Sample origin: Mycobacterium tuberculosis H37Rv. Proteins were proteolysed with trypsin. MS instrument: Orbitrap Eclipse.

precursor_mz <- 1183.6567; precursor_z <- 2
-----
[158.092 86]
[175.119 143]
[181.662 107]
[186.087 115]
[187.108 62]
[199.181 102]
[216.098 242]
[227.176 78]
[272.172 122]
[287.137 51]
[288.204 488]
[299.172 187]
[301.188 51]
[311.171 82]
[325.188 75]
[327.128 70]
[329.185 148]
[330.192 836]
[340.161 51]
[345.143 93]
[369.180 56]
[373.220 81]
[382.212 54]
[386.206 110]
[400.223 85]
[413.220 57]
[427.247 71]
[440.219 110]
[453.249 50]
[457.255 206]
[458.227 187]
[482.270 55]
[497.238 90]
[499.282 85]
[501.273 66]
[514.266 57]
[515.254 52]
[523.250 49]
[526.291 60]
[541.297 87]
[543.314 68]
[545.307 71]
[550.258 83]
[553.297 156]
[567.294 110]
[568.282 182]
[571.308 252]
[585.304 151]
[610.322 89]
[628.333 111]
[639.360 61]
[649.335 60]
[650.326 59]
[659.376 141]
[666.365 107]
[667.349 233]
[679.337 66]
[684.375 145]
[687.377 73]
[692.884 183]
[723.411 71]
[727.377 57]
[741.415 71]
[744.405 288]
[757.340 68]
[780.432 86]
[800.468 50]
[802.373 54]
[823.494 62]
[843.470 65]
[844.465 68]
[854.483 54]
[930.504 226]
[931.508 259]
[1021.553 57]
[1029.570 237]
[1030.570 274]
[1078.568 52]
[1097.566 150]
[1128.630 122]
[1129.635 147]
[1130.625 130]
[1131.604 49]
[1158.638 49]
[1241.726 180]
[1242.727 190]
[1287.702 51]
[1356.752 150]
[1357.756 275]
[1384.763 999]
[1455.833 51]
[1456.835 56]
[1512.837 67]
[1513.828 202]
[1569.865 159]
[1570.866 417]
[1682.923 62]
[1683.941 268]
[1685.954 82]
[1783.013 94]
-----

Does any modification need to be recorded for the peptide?
The answer is no.

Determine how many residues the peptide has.
25 residues long.

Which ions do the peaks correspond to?
158.092 is a2, 175.119 is y1, 186.087 is b2, 216.098 is int(GGT), 272.172 is y2, 287.137 is int(NTA), 299.172 is b3, 311.171 is int(LNT-H2O), 329.185 is int(LNT), 373.220 is y3, 386.206 is int(NTAV), 400.223 is int(ALNT), 413.220 is b4, 497.238 is b5-NH3, 514.266 is b5, 567.294 is b6-H2O, 568.282 is b6-NH3, 585.304 is b6, 666.365 is b7-H2O, 667.349 is b7-NH3, 684.375 is b7, 687.377 is y7, 727.377 is y8-NH3, 744.405 is y8, 780.432 is b8-NH3, 843.470 is y9, 854.483 is b9, 930.504 is y10, 931.508 is y10 13C, 1029.570 is y11, 1030.570 is y11 13C, 1128.630 is y12, 1129.635 is y12 13C, 1241.726 is y13, 1242.727 is y13 13C, 1356.752 is y14, 1455.833 is y15, 1456.835 is y15 13C, 1512.837 is y16, 1569.865 is y17, 1682.923 is y18

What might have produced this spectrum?
NALNTAVIGGVDLVVSVGGTGVTPR [99%]
Another precursor seems to contribute: IIESGAIGLEPPLNYAALAADIR (2+, m/z 1184.15): 227.176 is b2, 288.204 is y2, 545.307 is y5, 571.308 is b6, 741.415 is b8, 800.468 is y8, 1287.702 is y12, 1384.763 is y13